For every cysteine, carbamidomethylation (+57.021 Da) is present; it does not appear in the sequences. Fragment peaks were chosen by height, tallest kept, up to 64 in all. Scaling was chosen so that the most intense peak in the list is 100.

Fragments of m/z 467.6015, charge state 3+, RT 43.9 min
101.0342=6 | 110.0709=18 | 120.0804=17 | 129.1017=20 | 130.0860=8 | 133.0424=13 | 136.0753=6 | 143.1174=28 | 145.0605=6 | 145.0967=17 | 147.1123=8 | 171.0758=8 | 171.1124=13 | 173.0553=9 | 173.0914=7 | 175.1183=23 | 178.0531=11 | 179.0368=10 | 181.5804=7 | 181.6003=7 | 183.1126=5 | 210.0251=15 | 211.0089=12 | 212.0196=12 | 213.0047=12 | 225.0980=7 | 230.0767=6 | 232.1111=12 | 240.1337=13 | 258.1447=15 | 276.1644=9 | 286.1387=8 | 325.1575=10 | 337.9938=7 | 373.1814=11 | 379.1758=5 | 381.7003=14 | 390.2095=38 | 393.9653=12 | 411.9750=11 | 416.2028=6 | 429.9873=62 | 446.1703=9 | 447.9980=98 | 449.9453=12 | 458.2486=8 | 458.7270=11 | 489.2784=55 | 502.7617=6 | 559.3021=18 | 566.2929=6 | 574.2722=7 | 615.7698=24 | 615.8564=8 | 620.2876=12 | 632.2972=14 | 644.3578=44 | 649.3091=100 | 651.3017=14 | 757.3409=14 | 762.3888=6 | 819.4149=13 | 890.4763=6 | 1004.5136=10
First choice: IGIINYSHKVEK [0.99]
PTMs: none | Molecular formula: C64H105N17O18 | Error: +0.2 ppm | Explained intensity: 19% | Taxon: Homo sapiens | Order not shown by the fragments: Y6-E11
Annotated peaks: 147.1123 -> y1, 890.4763 -> y7, 1004.5136 -> y8, 502.7617 -> y8^2+, 559.3021 -> y9^2+, 644.3578 -> y11^2+, 171.1124 -> b2, 129.1017 -> y1-H2O, 130.0860 -> y1-NH3, 258.1447 -> y2-H2O, 143.1174 -> a2, 110.0709 -> Imm-H, 136.0753 -> Imm-Y

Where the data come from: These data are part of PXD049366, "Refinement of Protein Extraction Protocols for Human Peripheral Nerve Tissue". The sample analysed here came from Homo sapiens. The sample: material: sural nerve tissue, fresh frozen; extract: RIPA buffer then 8 M urea, Bullet Blender; dose: 600 µg tissue. Enzymatic digestion was performed using trypsin. Fragmentation: HCD; instrument: Orbitrap Eclipse.